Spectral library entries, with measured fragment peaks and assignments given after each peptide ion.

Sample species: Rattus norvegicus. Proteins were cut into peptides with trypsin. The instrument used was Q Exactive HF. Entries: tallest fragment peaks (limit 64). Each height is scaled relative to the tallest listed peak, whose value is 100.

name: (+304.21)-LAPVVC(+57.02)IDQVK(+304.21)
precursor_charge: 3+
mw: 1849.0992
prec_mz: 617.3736
peak_list:
  685.4569: 100  # b4
  451.3199: 83  # y1
  489.3356: 75  # b2
  784.5250: 75  # b5
  550.3885: 34  # y2
  853.5466: 30
  793.4735: 29  # y4
  586.3884: 23  # b3
  418.2985: 23  # b1
  944.5558: 23  # b6
  246.1271: 17  # int C(+57.02)I-CO
  661.4205: 15  # y3-NH3
  678.4473: 14  # y3
  657.4619: 13  # a4
  389.1490: 10  # int C(+57.02)ID
  260.1064: 8  # int VC(+57.02)
  906.5576: 7  # y5
  305.2145: 7  # intact tag
  244.0928: 6  # int DQ
  274.1220: 6  # int C(+57.02)I
  660.4347: 6  # y3-H2O
  756.5301: 6  # a5
  589.3635: 5
  916.5613: 5  # a6
  230.1702: 5
  392.2464: 4
  1066.5884: 4  # y6
  1172.6667: 4  # b8
  776.4469: 4  # y4-NH3
  183.1128: 4
  390.3037: 4  # a1
  450.3172: 4
  684.4536: 4
  117.1022: 4
  488.3331: 4
  110.0712: 4
  116.0706: 4
  233.1803: 3
  365.2190: 3
  388.2886: 3
  783.5233: 3
  116.0164: 3
  169.0972: 3  # int AP
  229.1181: 3  # int ID
  169.1334: 2  # int PV-CO
  357.1769: 2  # int IDQ
  197.1285: 2  # int PV
  120.0807: 2
  406.1750: 2
  517.2079: 2  # int C(+57.02)IDQ
  758.4369: 2
  461.3407: 2  # a2
  323.2252: 2
  232.1113: 2  # int VC(+57.02)-CO
  546.3607: 2
  775.4626: 2  # y4-H2O
  200.1394: 2
  488.2175: 2  # int VC(+57.02)ID
  549.3861: 2
  229.1008: 2
  243.0797: 2
  288.2032: 2
  506.3260: 1
  296.1969: 1  # int PVV
Estimated confidence: confident